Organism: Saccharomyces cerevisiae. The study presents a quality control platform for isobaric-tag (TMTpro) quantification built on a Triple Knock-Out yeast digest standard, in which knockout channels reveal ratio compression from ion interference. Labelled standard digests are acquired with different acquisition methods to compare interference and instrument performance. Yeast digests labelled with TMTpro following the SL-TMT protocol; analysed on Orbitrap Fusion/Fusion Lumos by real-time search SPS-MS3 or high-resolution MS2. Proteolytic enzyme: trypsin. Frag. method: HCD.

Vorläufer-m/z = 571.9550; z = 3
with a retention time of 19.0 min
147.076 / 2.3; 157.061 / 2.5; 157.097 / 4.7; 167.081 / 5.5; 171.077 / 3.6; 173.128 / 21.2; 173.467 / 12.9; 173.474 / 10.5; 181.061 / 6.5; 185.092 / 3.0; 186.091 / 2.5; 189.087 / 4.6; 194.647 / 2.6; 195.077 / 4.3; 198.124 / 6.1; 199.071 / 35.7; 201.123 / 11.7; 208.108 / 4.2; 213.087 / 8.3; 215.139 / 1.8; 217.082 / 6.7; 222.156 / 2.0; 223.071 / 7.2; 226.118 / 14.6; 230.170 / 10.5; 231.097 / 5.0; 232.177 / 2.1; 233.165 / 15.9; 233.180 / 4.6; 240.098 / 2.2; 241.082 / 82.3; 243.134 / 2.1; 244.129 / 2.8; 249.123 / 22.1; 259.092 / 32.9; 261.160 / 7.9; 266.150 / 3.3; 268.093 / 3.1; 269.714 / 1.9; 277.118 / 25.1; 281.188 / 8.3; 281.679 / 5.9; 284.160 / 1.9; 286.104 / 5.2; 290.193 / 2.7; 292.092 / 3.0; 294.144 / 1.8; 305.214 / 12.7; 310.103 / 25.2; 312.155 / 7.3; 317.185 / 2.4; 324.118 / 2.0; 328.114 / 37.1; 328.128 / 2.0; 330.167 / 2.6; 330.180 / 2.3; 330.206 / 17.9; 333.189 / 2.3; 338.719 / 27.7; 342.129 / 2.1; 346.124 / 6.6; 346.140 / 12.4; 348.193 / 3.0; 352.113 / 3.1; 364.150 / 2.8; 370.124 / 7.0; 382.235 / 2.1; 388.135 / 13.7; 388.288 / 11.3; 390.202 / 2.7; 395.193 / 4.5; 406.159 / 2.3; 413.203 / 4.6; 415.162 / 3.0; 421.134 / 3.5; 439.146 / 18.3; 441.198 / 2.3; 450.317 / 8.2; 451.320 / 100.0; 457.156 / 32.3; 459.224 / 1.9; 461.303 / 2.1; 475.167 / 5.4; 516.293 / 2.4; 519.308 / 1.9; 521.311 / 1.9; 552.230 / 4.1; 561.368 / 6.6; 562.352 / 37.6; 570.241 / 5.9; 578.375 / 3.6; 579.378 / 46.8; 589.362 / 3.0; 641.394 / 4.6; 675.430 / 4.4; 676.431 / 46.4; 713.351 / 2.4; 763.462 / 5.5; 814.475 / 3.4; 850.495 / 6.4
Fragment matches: 157.097 is SP-CO internal; 167.081 is SP-H2O internal; 173.128 is SL-CO internal; 185.092 is SP internal; 189.087 is ES-CO internal; 198.124 is PQ-CO internal; 199.071 is ES-H2O internal; 201.123 is SL internal; 217.082 is ES internal; 226.118 is PQ internal; 231.097 is a_2; 233.165 is LF-CO internal; 241.082 is b_2-H2O; 249.123 is FE-CO internal; 259.092 is b_2; 261.160 is LF internal; 277.118 is FE internal; 281.679 is y_2-NH3++; 290.193 is y_2++; 305.214 is intact tag; 312.155 is ESL-H2O internal; 328.114 is EES-H2O internal; 330.167 is ESL internal; 330.180 is SLF-H2O internal; 330.206 is y_3-NH3++; 338.719 is y_3++; 346.124 is EES internal; 346.140 is FES-H2O internal; 348.193 is SLF internal; 364.150 is FES internal; 370.124 is b_3-H2O; 382.235 is y_4++; 388.135 is b_3; 390.202 is LFE internal; 451.320 is y_1; 457.156 is b_4-H2O; 475.167 is b_4; 561.368 is y_2-H2O; 562.352 is y_2-NH3; 570.241 is b_5-H2O; 579.378 is y_2; 676.431 is y_3; 763.462 is y_4; 850.495 is y_5
Putative IDs:
1. (ac)-SEESLFESSPQK(itraq8) | near certain
Modifications: acetylation on the N-terminus and an iTRAQ 8-plex tag on K12; Molecular formula: C67[13C]7H116N17[15N]O28; Precursor error: +1.2 ppm; Intensity explained: 75%; Protein match: Acetyl-CoA carboxylase (ACC1, Q00955); Protein positions: 2-13; Species: Saccharomyces cerevisiae